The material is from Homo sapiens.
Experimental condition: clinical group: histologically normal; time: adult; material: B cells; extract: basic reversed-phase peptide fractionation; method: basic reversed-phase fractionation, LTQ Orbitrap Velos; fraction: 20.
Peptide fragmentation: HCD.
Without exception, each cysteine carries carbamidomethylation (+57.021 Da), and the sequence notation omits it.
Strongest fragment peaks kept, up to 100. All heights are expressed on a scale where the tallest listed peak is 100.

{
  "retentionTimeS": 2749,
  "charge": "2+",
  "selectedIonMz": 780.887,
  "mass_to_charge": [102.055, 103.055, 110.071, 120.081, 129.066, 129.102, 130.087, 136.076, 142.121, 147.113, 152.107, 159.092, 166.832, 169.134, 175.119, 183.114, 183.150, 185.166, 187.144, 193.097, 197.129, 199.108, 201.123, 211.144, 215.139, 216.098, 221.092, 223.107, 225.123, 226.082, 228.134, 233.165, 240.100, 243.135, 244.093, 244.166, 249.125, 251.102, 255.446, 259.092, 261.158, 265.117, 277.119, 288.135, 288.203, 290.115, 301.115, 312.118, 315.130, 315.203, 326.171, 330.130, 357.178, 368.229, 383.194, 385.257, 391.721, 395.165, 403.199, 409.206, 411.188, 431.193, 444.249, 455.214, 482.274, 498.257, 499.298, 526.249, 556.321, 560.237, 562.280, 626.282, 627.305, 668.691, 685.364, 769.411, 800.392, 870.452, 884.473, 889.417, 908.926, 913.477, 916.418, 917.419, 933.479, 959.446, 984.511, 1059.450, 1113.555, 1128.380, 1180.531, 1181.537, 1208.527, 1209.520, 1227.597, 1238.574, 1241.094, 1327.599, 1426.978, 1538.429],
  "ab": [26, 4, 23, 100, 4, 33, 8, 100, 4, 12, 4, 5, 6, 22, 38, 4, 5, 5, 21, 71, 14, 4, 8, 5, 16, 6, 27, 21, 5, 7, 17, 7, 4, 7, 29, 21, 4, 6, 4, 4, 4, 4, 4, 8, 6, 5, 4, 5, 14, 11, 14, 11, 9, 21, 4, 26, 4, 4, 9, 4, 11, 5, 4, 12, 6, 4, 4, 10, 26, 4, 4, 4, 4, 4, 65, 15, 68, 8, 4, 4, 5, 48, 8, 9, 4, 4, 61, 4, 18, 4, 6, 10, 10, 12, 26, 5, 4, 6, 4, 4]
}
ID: GYINEAIDEGNPLR
Conf.: firm
Mods: none
Bond coverage: 12 of 13
Neutral mass: 1559.759 Da
Residues whose order the peaks leave open: G1-Y2
Peak labels:
imm. E	102.055
imm. Y	136.076
y1+	175.119
int PL-CO	183.150
a2+	193.097
int PL	211.144
int NE-CO	216.098
b2+	221.092
int NE-H2O	226.082
int IN	228.134
int NE	244.093
y2+	288.203
int EGN	301.115
int NEA	315.130
int INE	357.178
y3-NH3+	368.229
y3+	385.257
b4-NH3+	431.193
y4-NH3+	482.274
y4+	499.298
y5+	556.321
b5-NH3+	560.237
y6+	685.364
y7+	800.392
y8+	913.477
y9+	984.511
y10+	1113.555
y11+	1227.597